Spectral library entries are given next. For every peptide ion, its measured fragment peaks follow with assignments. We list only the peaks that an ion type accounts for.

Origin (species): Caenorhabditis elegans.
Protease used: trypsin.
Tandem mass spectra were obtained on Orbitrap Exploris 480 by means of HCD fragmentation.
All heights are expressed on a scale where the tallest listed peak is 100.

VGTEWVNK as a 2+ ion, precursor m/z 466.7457
129.1016; 100 a2 | 130.0860; 16 y1-NH3 | 147.1122; 28 y1 | 157.0966; 10 b2 | 159.0911; 10 imm W | 240.1331; 12 b3-H2O
258.1436; 6 b3 | 261.1551; 17 y2 | 360.2217; 9 y3 | 408.2025; 9 y7-H2O++ | 457.7417; 6 parent-H2O++ | 546.2974; 16 y4
555.2492; 5 b5-H2O | 675.3434; 10 y5 | 776.3962; 9 y6 | 815.4003; 11 y7-H2O | 833.4132; 33 y7
P(correct): 99%

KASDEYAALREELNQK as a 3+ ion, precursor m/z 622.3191
129.1016; 61 y1-H2O | 130.0859; 9 y1-NH3 | 136.0750; 100 imm Y | 147.1116; 9 y1 | 258.1437; 11 y2-NH3 | 553.2845; 11 b10++
614.3054; 8 y5-NH3 | 616.3066; 8 parent-H2O+++ | 616.6411; 33 parent-NH3+++ | 616.9754; 47 parent-NH3+++ isotope | 667.8478; 9 y11++ | 682.3257; 15 b12++
732.3708; 9 y12++ | 738.8699; 9 b13++ | 789.8878; 9 y13++ | 795.8888; 13 b14++ | 833.4032; 35 y14++ | 860.4088; 9 y15-NH3++
868.9263; 46 y15++
P(correct): 99%

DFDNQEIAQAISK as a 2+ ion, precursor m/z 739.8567
120.0801; 22 imm F | 129.1015; 16 y1-H2O | 130.0859; 6 y1-NH3 | 147.1120; 16 y1 | 200.1018; 7 internal-AQ | 201.1221; 5 internal-IS
216.1335; 5 y2-H2O | 230.0757; 5 internal-DN | 234.1436; 56 y2 | 235.1064; 100 a2 | 243.1070; 6 internal-NQ | 263.1010; 31 b2
271.1394; 10 internal-AQA | 347.2269; 19 y3 | 360.1151; 5 b3-H2O | 378.1271; 16 b3 | 384.2239; 8 internal-IAQA | 418.2638; 29 y4
492.1691; 13 b4 | 529.2924; 6 y5-NH3 | 546.3217; 24 y5 | 603.1983; 11 b5-NH3 | 617.3590; 71 y6 | 620.2271; 12 b5
730.4425; 48 y7 | 749.2641; 10 b6 | 841.4747; 8 y8-H2O | 859.4851; 46 y8 | 970.5170; 11 y9-NH3 | 987.5391; 14 y9
1084.5580; 6 y10-NH3 | 1101.5886; 12 y10 | 1199.5940; 13 y11-NH3 | 1216.6117; 18 y11
P(correct): 99%

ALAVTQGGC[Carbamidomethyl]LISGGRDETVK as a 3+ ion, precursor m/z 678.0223
129.1016; 18 y1-H2O | 130.0854; 5 y1-NH3 | 143.1174; 15 internal-AV-CO | 147.1123; 14 y1 | 157.1329; 59 a2 | 171.1119; 9 internal-AV
173.1283; 4 internal-VT-CO | 185.1275; 61 b2 | 199.1796; 39 internal-LI-CO | 201.1232; 6 internal-VT | 227.1740; 43 internal-LI | 230.1131; 9 internal-TQ
256.1642; 55 b3 | 327.2363; 11 a4 | 355.2339; 7 b4 | 456.2774; 4 b5 | 476.2656; 4 y4 | 696.3458; 11 y13++
724.8569; 44 y14++ | 780.3773; 18 y15-NH3++ | 788.8866; 25 y15++ | 830.4052; 7 y16-H2O++ | 830.8950; 7 y16-NH3++ | 839.4109; 100 y16++
861.4359; 8 y8 | 888.9472; 29 y17++ | 924.4637; 43 y18++ | 948.4688; 21 y9 | 1061.5426; 10 y10 | 1174.6378; 4 y11
1448.7268; 9 y14
P(correct): 99%